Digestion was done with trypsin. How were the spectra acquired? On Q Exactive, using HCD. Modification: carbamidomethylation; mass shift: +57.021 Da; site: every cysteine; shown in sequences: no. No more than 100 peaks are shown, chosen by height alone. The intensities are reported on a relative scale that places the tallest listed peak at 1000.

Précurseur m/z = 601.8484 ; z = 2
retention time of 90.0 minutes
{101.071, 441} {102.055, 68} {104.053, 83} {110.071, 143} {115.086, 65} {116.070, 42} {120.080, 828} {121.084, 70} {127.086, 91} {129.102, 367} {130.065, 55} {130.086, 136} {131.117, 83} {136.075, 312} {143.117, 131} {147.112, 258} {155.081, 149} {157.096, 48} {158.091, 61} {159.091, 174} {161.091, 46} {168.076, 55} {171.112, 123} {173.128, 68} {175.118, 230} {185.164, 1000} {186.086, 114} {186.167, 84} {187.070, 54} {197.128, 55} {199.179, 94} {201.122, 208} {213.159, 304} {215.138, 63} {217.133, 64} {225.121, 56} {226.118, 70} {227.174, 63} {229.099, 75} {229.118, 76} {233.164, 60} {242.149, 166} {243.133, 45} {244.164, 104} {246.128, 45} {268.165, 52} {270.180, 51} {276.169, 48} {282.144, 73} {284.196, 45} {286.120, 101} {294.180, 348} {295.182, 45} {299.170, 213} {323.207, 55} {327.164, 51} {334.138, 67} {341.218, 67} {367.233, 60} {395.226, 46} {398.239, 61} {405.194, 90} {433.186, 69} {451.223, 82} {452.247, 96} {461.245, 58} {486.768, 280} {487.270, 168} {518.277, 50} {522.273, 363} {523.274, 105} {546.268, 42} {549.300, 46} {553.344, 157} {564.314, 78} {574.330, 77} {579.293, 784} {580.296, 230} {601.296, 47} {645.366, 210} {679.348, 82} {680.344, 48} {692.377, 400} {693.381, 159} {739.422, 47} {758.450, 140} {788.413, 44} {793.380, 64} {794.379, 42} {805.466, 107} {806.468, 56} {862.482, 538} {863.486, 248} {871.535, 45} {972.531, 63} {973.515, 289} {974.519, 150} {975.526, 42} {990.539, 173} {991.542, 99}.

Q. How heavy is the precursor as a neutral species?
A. With 1.00728 as the proton mass, (m/z − 1.00728) × 2 = 1201.682 Da.

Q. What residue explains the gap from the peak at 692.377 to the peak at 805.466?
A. A difference of 113.089 is observed; it matches leucine or isoleucine (L/I), residue mass 113.084.

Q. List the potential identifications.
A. VLQGLLGPMFK
Conf.: 99%

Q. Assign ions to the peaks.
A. y1 = 147.11, y2 = 294.18, y4 = 522.27, y5 = 579.29, y6 = 692.38, y7 = 805.47, y8 = 862.48, y9 = 990.54, b2 = 213.16, b3 = 341.22, b4 = 398.24, y1-H2O = 129.10, y1-NH3 = 130.09, y2-H2O = 276.17, y9-NH3 = 973.52, b3-H2O = 323.21, a2 = 185.16, GP-CO internal = 127.09, GL-CO internal = 143.12, GP internal = 155.08, QG-CO internal = 158.09, GL internal = 171.11, QG internal = 186.09, LL-CO internal = 199.18, LL internal = 227.17, PM internal = 229.10, LQ internal = 242.15, LGP internal = 268.17, GLL internal = 284.20, GPM internal = 286.12, LQG internal = 299.17, GPMF internal = 433.19, imm(Q) = 101.07, imm(M) = 104.05, imm(F) = 120.08, imm(F)+i = 121.08, a2+i = 186.17, y2+i = 295.18, y4+i = 523.27, y5+i = 580.30, y6+i = 693.38, y7+i = 806.47, y8+i = 863.49, y9-NH3+i = 974.52, y9-NH3+2i = 975.53, y9+i = 991.54